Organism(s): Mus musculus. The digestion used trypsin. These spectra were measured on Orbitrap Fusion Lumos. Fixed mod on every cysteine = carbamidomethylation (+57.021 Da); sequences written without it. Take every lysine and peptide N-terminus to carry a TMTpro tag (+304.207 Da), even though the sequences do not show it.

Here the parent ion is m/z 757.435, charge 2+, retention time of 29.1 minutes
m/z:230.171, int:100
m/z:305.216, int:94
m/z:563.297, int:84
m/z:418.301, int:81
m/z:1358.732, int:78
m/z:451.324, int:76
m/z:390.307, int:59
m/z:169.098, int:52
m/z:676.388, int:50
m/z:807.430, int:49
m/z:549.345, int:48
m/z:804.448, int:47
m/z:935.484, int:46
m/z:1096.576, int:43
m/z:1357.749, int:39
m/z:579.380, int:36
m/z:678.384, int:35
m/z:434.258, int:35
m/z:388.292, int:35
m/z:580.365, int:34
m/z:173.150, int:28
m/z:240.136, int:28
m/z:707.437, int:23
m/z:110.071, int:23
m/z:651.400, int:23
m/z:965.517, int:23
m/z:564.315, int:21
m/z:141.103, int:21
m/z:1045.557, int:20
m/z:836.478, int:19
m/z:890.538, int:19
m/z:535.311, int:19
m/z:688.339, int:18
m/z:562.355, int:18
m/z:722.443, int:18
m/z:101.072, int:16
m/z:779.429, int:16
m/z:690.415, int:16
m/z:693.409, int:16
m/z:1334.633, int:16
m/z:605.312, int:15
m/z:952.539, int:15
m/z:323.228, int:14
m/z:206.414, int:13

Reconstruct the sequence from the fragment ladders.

The precursor ion (m/z 757.435, charge 2+) has a neutral mass of 1512.855 Da.

y series, reading in from the C-terminus, initial value water plus a proton (19.018):
y1 451.324: +432.306 = K(+304.21)
y2 579.380: +128.056 = Q
y3 707.437: +128.057 = Q
y4 836.478: +129.041 = E
y5 965.517: +129.039 = E
y6 1096.576: +131.059 = M
Gap between the last y ion and the whole peptide (MH+): 417.29 = L/I with the terminal +304.21

Start at 1.007 (a proton) and follow the b series from the N-terminus:
b1 418.301: +417.294 = L/I with the terminal +304.21
b2 549.345: +131.044 = M
b3 678.384: +129.039 = E
b4 807.430: +129.046 = E
b5 935.484: +128.054 = Q
Beyond the last b ion, up to the whole peptide (MH+, less water): 560.37 = a mass that would fit K(+304.21) + Q

Record: peptide IMEEQQK, matched; mass 1512.847 Da, calculated. The mass differences alone cannot distinguish L from I.

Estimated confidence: 99%
Interpreted peaks: imm Q at 101.07, tag ion at 305.22, a1 at 390.31, b1 at 418.30, y1 at 451.32, b2 at 549.35, y2-17 at 562.36, y2 at 579.38, b3 at 678.38, y3-17 at 690.42, y3 at 707.44, a4 at 779.43, b4 at 807.43, y4 at 836.48, b5 at 935.48, y5 at 965.52, y6 at 1096.58